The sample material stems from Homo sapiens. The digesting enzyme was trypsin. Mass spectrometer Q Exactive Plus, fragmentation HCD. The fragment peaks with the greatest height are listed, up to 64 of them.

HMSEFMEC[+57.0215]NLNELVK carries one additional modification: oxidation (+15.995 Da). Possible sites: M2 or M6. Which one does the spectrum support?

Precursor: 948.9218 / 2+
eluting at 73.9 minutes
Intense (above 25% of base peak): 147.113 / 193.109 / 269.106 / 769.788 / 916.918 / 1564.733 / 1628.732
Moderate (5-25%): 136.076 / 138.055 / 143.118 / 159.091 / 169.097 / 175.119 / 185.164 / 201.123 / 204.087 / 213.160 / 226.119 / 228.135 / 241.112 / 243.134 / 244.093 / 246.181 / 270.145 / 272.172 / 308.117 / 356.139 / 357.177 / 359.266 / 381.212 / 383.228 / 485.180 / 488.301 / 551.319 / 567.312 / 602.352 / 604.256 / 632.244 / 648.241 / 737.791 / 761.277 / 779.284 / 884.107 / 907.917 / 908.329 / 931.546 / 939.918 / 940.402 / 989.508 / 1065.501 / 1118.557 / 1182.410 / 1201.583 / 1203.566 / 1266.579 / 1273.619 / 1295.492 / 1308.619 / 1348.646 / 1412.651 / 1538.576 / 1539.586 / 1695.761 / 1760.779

The peptide is HMSEFM[+15.9949]EC[+57.0215]NLNELVK, with the modification on M6. The signal assigned to b2 at 269.106, b4 at 485.180 and y13 at 1628.732 is compatible with M6 and not with M2.

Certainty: confident
Identified fragments: y1 = 147.113, int(LV-CO) = 185.164, int(LV) = 213.160, int(NL) = 228.135, a2 = 241.112, int(EL) = 243.134, int(NE) = 244.093, y2 = 246.181, b2 = 269.106, b3 = 356.139, int(LNE) = 357.177, y3 = 359.266, b4 = 485.180, y5 = 602.352, a5 = 604.256, b5 = 632.244, b10++ = 648.241, b6-H2O = 761.277, b12++ = 769.788, b6 = 779.284, b7 = 908.329, precursor-CH4SO++ = 916.918, precursor-H2O++ = 939.918, precursor-NH3++ = 940.402, y8 = 989.508, y9 = 1118.557, b9 = 1182.410, y10-CH4SO = 1201.583, b10 = 1295.492, y11 = 1412.651, b12 = 1538.576, b12 isotope = 1539.586, y13-CH4SO = 1564.733, y13 = 1628.732, y14-CH4SO = 1695.761